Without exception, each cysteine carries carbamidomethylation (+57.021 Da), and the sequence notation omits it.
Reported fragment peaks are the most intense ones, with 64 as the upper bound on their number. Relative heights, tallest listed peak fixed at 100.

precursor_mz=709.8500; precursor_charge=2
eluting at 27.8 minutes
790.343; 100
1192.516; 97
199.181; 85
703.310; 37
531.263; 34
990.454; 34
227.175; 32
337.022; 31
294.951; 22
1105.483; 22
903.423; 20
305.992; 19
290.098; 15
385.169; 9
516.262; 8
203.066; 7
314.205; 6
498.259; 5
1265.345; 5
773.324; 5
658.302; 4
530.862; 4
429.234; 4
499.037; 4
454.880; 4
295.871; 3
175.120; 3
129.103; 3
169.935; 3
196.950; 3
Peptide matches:
#1 IISDSLSGDNNQR	0.99
Modified residues: none
Bond coverage: 8 of 12
Protein match: Cell cycle checkpoint protein RAD17 (RAD17, O75943)
Location: 257-269
Organism: Homo sapiens
Labelled peaks: 175.120 y1; 199.181 a2; 203.066 internal-SD; 227.175 b2; 290.098 internal-SDS; 314.205 b3; 429.234 b4; 498.259 b5-H2O; 516.262 b5; 531.263 y4; 703.310 y6; 773.324 y7-NH3; 790.343 y7; 903.423 y8; 990.454 y9; 1105.483 y10; 1192.516 y11

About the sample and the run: Sampled organism(s): Homo sapiens. Spectra were acquired by HCD fragmentation.